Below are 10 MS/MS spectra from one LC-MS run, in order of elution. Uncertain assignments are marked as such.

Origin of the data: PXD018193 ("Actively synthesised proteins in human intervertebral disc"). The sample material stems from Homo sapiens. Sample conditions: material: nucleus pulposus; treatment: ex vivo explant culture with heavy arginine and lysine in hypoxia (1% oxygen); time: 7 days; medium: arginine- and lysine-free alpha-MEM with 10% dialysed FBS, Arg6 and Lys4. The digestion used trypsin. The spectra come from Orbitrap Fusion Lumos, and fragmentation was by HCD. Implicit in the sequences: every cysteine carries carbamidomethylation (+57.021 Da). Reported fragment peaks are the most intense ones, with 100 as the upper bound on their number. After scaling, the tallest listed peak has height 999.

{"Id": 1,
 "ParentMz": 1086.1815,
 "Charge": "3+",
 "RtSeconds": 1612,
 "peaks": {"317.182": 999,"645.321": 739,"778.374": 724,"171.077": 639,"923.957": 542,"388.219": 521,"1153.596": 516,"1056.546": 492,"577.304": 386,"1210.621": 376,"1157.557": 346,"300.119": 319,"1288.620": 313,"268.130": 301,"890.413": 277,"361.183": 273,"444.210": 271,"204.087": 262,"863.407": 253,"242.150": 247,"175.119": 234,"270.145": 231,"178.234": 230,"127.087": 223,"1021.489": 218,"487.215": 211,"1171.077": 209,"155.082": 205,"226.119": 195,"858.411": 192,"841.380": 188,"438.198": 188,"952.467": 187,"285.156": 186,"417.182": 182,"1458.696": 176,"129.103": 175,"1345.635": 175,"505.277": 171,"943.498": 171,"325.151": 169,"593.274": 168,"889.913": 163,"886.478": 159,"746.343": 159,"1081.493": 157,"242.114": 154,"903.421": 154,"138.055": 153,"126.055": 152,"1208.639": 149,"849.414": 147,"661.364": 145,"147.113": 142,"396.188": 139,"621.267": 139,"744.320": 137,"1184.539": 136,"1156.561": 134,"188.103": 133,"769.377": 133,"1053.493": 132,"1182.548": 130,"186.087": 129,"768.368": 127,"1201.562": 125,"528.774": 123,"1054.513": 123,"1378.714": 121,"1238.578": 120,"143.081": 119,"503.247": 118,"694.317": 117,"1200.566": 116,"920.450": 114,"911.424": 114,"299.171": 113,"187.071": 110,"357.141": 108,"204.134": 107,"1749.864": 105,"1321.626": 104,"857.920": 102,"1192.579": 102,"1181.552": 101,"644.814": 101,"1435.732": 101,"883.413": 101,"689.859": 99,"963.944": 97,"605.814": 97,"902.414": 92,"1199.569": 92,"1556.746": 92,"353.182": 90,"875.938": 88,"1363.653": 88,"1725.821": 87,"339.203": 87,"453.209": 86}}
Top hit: no reliable match

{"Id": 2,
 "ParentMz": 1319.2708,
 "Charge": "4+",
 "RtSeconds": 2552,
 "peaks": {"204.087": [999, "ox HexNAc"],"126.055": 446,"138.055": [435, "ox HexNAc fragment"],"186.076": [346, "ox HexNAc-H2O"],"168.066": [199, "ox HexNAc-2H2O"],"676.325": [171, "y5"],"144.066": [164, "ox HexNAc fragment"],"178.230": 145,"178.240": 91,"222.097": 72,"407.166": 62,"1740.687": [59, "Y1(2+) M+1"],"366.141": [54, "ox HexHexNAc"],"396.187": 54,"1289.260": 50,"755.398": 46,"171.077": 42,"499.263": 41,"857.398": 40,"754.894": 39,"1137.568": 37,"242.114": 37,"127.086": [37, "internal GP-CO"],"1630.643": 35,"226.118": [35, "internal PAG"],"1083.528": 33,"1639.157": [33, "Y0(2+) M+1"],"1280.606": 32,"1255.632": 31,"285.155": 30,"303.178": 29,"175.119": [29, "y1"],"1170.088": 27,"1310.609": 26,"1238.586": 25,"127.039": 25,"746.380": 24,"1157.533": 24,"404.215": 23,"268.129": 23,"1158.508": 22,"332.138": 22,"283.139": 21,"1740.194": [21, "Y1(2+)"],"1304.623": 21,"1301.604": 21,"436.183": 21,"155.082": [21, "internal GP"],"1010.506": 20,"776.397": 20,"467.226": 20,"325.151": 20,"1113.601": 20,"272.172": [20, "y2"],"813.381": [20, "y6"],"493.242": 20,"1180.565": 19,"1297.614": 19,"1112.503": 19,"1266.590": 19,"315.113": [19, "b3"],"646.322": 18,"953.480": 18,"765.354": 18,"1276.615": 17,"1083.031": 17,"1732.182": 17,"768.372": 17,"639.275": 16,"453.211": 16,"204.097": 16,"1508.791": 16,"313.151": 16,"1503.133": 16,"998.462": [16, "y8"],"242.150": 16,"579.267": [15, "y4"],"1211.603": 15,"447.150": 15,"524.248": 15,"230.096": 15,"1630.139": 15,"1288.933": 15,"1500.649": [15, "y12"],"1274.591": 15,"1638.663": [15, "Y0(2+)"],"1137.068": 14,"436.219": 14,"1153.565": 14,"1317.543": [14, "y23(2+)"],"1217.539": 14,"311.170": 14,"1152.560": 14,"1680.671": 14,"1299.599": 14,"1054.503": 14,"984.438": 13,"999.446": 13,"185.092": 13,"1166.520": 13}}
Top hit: CGPCPAGFTGNGSHCTDVNECNAHPCFPR carrying about 1997 Da of N-glycan of unsettled composition, taking the precursor as the M+1 isotope peak (prob. 90%)

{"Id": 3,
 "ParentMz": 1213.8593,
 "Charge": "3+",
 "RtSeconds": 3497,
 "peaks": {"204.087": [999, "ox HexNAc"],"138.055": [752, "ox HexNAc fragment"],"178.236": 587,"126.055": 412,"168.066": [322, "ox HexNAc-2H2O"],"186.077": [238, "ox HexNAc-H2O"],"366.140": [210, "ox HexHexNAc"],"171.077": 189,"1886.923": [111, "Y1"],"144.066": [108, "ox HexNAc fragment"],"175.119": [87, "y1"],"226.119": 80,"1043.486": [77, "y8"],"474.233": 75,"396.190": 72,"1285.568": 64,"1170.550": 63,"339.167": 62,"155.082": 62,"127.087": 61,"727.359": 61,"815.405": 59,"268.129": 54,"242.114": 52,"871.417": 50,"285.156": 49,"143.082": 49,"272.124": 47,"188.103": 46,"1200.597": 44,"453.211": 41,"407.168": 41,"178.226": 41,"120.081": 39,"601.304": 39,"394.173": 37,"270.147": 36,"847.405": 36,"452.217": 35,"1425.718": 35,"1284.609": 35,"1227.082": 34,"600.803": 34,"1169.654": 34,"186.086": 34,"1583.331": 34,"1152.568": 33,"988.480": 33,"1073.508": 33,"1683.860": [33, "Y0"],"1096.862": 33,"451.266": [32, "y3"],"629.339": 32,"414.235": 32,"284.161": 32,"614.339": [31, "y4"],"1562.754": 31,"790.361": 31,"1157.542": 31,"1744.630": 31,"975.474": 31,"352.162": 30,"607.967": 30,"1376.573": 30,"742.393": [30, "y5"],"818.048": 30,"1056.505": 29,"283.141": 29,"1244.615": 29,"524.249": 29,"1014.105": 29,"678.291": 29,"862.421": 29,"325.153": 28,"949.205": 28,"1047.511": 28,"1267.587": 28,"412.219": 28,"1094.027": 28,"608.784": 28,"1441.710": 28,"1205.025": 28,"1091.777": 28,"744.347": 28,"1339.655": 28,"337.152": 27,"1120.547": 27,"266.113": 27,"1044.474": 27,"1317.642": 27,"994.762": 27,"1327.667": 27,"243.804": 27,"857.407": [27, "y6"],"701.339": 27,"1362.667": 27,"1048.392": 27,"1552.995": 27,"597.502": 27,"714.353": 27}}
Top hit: LANLTQGEDQYYLR carrying about 1956 Da of N-glycan of unsettled composition (prob. 90%)

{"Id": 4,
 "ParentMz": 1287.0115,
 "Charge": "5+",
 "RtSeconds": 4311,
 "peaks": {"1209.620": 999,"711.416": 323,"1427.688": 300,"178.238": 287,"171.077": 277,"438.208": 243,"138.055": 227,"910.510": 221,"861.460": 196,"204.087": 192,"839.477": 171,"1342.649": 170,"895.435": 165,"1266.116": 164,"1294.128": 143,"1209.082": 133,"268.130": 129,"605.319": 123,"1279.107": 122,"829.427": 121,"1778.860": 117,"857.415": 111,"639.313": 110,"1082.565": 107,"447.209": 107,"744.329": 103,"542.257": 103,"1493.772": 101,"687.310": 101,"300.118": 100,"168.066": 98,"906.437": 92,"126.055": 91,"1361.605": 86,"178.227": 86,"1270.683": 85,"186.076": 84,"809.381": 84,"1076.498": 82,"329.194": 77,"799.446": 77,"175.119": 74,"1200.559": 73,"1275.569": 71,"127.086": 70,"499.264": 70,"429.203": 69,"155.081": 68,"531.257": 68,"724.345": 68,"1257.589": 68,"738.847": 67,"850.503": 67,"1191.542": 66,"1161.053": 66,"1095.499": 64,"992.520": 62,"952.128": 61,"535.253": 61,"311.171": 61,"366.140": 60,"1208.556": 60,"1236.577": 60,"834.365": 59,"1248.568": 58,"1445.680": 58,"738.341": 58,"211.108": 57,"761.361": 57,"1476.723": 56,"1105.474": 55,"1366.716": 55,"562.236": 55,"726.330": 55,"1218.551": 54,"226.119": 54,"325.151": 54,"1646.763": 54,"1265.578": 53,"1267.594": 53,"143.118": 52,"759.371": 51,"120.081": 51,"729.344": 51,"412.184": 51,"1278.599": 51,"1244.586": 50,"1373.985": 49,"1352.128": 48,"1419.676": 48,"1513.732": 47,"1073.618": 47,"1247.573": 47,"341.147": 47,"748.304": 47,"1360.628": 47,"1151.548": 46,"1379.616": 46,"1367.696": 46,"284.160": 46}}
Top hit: unassigned

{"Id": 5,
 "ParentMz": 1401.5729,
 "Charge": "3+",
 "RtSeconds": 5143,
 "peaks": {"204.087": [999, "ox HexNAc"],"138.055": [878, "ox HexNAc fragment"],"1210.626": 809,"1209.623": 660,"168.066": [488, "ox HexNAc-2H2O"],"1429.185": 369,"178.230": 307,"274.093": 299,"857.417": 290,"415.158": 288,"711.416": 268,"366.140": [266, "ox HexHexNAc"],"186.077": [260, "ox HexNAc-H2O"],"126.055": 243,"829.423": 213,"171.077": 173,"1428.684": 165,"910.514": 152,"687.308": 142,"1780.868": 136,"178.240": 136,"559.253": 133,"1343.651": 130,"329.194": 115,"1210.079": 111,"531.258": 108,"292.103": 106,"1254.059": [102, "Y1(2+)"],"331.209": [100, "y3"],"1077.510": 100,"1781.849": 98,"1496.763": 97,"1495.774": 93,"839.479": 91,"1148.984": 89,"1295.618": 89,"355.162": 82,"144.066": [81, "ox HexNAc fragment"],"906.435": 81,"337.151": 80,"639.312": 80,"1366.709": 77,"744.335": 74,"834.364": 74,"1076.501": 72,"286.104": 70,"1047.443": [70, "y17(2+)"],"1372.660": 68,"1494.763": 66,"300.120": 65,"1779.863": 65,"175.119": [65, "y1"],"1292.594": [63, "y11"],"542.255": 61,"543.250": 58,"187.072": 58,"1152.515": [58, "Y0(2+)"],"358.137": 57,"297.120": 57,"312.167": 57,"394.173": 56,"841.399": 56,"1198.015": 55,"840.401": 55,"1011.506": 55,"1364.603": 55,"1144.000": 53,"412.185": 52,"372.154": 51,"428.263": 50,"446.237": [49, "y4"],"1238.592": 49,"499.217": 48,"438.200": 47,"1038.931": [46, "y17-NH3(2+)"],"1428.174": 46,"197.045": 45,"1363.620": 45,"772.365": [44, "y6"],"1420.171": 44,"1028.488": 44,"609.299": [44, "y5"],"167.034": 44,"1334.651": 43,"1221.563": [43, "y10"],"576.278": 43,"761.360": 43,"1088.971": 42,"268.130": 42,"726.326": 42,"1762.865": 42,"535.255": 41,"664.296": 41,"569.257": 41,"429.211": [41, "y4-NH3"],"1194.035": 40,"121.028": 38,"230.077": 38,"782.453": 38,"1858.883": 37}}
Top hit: LPHDCFQNATNSFYYDVGR carrying about 1899 Da of N-glycan of unsettled composition (prob. 90%)

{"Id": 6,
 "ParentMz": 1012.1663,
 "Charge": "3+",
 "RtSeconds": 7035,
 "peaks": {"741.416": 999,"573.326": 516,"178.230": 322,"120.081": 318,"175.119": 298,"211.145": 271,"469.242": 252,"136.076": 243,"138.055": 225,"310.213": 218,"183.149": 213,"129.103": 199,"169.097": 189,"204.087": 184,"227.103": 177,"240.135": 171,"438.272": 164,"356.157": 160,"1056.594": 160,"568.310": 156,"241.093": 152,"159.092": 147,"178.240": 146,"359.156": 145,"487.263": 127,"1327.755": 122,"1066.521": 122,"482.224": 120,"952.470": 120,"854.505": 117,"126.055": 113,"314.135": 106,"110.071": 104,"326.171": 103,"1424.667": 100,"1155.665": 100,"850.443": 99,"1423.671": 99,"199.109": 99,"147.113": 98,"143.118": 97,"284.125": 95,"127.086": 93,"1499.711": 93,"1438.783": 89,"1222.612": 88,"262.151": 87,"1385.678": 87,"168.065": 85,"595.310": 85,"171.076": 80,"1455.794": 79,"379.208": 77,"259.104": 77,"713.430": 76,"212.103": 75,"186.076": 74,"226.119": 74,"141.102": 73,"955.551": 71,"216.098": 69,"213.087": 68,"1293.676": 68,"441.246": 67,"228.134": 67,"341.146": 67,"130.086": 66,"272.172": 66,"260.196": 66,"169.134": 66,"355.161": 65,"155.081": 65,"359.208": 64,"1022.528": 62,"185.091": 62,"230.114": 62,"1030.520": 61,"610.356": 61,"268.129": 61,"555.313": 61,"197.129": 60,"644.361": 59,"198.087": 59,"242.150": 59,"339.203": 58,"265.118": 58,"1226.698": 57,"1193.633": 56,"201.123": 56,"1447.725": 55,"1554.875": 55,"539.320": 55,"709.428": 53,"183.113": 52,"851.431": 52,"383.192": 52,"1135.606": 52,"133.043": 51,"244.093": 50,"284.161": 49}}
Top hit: unidentified

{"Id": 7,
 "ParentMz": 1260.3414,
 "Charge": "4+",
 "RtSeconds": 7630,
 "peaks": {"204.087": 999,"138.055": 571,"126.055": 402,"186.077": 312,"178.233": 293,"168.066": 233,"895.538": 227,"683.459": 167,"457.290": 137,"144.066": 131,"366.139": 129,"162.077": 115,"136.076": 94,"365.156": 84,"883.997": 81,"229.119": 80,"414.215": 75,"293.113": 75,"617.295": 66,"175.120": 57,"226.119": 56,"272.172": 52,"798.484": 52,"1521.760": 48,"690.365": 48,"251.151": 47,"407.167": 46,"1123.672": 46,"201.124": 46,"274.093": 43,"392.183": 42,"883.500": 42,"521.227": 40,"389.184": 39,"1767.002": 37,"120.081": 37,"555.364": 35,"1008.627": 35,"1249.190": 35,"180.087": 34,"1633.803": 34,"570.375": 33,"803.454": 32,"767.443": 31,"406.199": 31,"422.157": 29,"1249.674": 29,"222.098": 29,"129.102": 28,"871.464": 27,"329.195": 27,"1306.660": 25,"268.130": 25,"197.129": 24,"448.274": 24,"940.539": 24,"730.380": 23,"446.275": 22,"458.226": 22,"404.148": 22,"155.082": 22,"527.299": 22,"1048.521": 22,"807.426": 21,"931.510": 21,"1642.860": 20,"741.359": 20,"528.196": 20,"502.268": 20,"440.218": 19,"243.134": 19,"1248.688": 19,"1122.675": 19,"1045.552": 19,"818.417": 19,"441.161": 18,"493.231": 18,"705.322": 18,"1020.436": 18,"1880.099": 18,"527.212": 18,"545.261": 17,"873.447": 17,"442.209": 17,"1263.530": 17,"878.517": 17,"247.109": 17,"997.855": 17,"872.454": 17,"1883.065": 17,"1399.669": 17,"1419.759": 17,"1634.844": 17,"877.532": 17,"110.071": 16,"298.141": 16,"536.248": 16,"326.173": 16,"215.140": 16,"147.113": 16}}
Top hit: no reliable match

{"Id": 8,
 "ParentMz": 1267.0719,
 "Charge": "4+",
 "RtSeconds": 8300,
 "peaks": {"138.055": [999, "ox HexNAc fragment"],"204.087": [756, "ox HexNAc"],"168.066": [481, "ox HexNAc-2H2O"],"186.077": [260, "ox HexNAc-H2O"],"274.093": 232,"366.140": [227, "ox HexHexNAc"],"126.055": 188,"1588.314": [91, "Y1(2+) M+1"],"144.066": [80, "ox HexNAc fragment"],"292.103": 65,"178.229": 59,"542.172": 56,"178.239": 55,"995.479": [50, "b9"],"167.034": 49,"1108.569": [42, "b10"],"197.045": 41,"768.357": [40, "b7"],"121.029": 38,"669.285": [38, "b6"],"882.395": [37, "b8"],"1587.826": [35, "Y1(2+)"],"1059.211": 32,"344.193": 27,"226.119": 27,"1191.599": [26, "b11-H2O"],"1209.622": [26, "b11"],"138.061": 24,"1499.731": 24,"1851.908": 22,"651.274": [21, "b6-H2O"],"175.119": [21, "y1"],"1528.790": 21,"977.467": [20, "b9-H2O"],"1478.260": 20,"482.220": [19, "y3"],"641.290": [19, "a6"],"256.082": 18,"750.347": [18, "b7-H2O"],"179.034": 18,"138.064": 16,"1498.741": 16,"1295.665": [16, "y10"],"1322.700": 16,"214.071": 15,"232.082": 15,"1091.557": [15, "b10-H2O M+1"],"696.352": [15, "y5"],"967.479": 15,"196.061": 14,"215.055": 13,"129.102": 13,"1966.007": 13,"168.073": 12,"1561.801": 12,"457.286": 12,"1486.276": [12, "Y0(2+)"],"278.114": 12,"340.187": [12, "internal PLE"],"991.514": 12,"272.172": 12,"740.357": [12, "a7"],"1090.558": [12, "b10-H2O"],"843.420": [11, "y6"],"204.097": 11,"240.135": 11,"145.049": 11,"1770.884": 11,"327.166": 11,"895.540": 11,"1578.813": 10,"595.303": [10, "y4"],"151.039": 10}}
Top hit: ESVTDHVNLITPLEKPLQNFTLCFR with an N-glycan of about 2093 Da, composition not settled, taking the precursor as the M+1 isotope peak (prob. 90%)

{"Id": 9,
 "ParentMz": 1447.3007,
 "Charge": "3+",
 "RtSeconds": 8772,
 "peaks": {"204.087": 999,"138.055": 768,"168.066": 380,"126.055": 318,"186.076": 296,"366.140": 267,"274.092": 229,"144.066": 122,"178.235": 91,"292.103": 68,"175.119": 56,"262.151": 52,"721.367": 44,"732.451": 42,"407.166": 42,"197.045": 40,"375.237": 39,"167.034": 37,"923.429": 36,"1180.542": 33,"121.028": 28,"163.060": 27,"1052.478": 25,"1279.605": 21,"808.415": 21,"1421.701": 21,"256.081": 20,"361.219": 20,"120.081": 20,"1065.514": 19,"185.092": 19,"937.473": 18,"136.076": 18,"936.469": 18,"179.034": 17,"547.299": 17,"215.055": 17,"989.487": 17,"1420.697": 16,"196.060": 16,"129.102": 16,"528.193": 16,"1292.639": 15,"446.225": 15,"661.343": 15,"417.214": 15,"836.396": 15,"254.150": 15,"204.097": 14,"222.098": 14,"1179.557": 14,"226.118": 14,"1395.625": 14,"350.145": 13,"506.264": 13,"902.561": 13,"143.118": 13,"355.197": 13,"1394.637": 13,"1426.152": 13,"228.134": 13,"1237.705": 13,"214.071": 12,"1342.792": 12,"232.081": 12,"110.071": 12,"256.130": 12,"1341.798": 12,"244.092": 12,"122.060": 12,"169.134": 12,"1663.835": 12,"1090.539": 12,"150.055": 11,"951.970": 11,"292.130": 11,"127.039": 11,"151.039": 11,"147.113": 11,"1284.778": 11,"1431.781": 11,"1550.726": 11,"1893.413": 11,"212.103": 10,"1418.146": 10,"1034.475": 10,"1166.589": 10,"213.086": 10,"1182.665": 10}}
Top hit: unidentified

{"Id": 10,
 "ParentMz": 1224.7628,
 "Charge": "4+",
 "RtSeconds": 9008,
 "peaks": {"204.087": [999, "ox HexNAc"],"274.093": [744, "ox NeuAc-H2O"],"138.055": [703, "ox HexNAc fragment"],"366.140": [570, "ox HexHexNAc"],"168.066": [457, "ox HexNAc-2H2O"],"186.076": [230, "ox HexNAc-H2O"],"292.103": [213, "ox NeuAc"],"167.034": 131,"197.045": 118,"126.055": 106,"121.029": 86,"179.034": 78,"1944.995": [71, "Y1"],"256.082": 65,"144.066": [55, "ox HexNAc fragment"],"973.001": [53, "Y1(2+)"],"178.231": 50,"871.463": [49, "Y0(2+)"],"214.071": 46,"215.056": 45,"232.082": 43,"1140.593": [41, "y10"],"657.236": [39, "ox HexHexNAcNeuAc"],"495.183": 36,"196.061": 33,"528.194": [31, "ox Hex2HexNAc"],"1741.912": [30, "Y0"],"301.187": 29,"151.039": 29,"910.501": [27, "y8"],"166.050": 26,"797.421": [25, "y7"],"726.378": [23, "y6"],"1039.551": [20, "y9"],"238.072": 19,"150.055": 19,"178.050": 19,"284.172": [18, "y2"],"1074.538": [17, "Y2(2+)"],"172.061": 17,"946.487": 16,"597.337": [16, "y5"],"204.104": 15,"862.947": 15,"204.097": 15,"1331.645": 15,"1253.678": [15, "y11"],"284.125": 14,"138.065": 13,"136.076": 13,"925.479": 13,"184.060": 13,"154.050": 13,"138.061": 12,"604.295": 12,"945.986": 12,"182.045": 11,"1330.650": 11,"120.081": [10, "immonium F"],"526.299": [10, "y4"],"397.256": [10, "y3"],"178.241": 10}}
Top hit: GLGFN(+3152.10)LTELAEAEIHK via the M+2 peak (prob. 90%)